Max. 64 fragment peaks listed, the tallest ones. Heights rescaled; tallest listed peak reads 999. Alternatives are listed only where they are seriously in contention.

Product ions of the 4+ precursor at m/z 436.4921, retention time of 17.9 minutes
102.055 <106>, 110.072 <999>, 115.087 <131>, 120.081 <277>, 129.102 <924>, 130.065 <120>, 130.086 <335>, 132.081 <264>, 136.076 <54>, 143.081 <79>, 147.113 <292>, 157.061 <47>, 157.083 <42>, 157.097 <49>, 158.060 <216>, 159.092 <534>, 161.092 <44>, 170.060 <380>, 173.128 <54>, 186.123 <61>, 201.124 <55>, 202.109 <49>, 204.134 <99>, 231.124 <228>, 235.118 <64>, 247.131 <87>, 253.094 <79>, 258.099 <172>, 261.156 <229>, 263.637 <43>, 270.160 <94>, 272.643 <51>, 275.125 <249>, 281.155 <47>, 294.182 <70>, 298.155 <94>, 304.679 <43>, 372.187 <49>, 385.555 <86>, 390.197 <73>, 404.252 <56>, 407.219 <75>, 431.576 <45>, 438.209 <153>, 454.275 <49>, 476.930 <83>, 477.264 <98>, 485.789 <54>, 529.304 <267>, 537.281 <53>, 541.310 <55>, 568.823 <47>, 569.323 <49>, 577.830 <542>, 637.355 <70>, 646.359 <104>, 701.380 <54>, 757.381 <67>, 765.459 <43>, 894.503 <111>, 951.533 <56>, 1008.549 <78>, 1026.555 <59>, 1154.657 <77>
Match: WKHHPSIRPTLEGGK
P(correct): 0.99
Modifications: none
Chemical formula: C79H123N25O20
Calculated monoisotopic mass: 1741.9376 Da
Precursor mass error: +1.0 ppm
Intensity explained: 63%
Bond coverage: 10 of 14
Precursor neutral mass: 1741.939 Da
Stretches of unproven order: W1-K2, I7-R8, P9-L11
Peak annotations:
102.055: Imm-E
110.072: Imm-H
129.102: y1-H2O
130.086: y1-NH3
147.113: y1
159.092: Imm-W
173.128: internal SI-CO
186.123: y2-H2O
201.124: internal SI
204.134: y2
235.118: internal HP
247.131: internal HH-CO
261.156: y3
275.125: internal HH
298.155: b2-NH3
372.187: y4-H2O
385.555: y11^3
390.197: y4
454.275: internal PSIR
476.930: y13^3
477.264: y13^3 M+1
485.789: y9^2
529.304: y10^2
568.823: y11-H2O^2
569.323: y11-NH3^2
577.830: y11^2
637.355: y12-H2O^2
646.359: y12^2
701.380: y7
1154.657: y11

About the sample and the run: The sample originates from Homo sapiens. Sample conditions: material: breast tumor biopsy tissue; clinical group: breast adenocarcinoma. The peptides result from digestion with trypsin. The data were collected using HCD fragmentation.